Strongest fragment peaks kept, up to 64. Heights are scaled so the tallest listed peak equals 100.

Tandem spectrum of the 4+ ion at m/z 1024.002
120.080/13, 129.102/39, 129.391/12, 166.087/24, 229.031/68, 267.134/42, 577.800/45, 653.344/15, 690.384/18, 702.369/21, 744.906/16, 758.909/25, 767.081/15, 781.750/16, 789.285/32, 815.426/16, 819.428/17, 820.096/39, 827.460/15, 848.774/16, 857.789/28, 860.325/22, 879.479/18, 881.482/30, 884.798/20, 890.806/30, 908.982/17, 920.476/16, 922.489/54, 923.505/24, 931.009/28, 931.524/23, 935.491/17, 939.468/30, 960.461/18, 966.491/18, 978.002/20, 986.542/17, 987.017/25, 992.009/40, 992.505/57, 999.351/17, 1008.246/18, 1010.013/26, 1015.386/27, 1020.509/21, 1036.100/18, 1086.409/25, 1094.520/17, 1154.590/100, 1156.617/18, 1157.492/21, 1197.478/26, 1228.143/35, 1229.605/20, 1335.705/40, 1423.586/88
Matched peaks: b11 = 1154.590; y14 = 1423.586; b18(2+) = 922.489; b11(2+) = 577.800; y2 = 267.134; b25(2+) = 1335.705; b23(3+) = 820.096; b25(3+) = 890.806; b24(3+) = 857.789; y12 = 1197.478; y1 = 166.087; b19(2+) = 986.542; b9 = 920.476; b22(3+) = 781.750; immonium F = 120.080
Best candidate: KSPPDQPAVPHPPPSTPIKLEEDLVPEPTTGDDSDAATF (prob. 90%)
Modified residues: none
Formula: C181H278N44O64
Theoretical neutral mass: 4091.9852 Da
Share of listed intensity explained: 37%
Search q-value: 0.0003
Protein: Alpha-adducin (ADD1, P35611)
Species: Homo sapiens
Residues whose order the peaks leave open: K1-V9, P10-H11, P12-I18, L20-E22, P26-E27, P28-A37

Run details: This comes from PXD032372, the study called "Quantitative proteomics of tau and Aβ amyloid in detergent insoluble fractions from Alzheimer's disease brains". Derived from Homo sapiens. Digestion enzyme: Lys-N. Precursors were fragmented using HCD; instrument: Orbitrap Eclipse.